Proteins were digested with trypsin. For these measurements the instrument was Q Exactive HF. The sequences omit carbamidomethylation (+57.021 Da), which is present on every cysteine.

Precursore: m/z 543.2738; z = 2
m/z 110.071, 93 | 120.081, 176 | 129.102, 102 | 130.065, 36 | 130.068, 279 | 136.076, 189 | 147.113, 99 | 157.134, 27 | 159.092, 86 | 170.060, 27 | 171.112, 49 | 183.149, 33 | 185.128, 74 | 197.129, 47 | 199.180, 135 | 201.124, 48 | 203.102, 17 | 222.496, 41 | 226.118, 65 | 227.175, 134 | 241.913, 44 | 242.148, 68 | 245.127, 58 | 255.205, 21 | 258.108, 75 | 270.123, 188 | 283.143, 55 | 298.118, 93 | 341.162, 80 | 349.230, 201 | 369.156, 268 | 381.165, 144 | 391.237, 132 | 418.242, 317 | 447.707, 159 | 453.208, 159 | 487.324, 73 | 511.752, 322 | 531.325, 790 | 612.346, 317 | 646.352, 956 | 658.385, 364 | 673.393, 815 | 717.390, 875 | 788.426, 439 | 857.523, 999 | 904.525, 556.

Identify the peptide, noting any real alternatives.
[Gln->pyro-Glu]-QWAADLGSVR
Estimated probability: 99%

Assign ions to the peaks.
418.24 y(4)
531.33 y(5)
646.35 y(6)
717.39 y(7)
788.43 y(8)
298.12 b(2)
369.16 b(3)
270.12 a(2)
341.16 a(3)
258.11 int(AAD)
159.09 Imm-W

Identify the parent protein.
CCHC-type domain-containing protein (CHLRE_02g095044v5, A0A2K3E1K2), residues 111 to 120; the same sequence is also encoded elsewhere (other genes: 2).

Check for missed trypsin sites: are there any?
Count: 0.